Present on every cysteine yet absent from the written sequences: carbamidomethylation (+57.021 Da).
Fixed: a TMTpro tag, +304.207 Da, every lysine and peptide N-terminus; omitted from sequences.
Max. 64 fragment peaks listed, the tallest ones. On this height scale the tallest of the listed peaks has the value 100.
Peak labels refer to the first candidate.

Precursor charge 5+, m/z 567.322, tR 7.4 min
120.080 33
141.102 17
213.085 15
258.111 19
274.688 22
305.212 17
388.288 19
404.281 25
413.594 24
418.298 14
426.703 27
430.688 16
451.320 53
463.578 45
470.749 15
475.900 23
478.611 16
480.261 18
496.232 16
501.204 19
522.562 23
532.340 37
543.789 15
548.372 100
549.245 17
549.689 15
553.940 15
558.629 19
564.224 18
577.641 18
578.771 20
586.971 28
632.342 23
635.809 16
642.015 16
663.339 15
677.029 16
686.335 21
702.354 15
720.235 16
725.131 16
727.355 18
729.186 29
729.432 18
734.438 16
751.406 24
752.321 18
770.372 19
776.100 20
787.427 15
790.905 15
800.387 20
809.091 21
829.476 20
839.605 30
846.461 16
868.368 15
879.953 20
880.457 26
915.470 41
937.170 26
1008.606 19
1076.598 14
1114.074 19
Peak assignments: 451.320: y1 +K, 548.372: y2 +P, 274.688: y2(2+), 418.298: b1 +I, 532.340: b2 +N, 463.578: b9(3+), 751.406: b10(2+) +I, 879.953: b13(2+) +AEG, 586.971: b13(3+), 915.470: b14(2+) +A, 305.212: cleaved tag, 880.457: b13(2+) isotope
Proposed peptide: INPLHQHEDIAEGAITIQPK
Match probability: 90%
PTMs: only the fixed ones
Monoisotopic mass: 2831.5791 Da
Cleavages seen: 8 of 19
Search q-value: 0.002
Protein's organism: Homo sapiens
Stretches of unproven order: P3-D9, A11-G13, I15-Q18

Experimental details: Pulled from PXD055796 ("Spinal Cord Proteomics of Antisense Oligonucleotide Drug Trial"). Sample species: Homo sapiens. Proteolysis: trypsin. MS instrument: Orbitrap Astral | fragmentation: HCD.